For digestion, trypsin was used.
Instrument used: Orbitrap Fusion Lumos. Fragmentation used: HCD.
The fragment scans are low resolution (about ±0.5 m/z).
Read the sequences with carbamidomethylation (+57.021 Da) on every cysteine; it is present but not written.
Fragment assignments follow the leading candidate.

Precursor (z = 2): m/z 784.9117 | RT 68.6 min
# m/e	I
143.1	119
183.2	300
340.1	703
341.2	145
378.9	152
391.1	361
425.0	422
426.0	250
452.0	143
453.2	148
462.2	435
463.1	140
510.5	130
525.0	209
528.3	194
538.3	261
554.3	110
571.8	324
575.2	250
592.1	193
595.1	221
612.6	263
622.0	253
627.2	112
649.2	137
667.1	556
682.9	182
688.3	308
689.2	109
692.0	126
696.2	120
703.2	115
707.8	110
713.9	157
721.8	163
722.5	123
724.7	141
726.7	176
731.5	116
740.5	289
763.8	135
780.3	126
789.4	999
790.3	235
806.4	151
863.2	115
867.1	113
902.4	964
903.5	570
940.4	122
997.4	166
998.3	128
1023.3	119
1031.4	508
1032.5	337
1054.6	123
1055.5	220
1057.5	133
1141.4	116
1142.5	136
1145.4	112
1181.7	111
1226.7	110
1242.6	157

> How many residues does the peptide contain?
It has 14 residues.

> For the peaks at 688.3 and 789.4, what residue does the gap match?
gap=101.1; residue=threonine (T); residue mass=101.0

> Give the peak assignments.
m/z 789.4: y7
m/z 902.4: y8
m/z 903.5: y8+i
m/z 667.1: b6
m/z 1031.4: y9
m/z 462.2: y4
m/z 425.0: b4
m/z 391.1: y3
m/z 1032.5: y9+i
m/z 688.3: y6
m/z 538.3: b5
m/z 575.2: y5
m/z 790.3: y7+i
m/z 463.1: y4+i
m/z 649.2: b6-H2O
m/z 780.3: b7
m/z 863.2: b8-H2O
m/z 689.2: y6+i

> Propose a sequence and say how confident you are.
(pyro)-QSEPLEITLLASER [high, 99%]

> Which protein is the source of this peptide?
Tenascin (TNC, Q29116), residues 1205 to 1218 (shared; other genes: 11).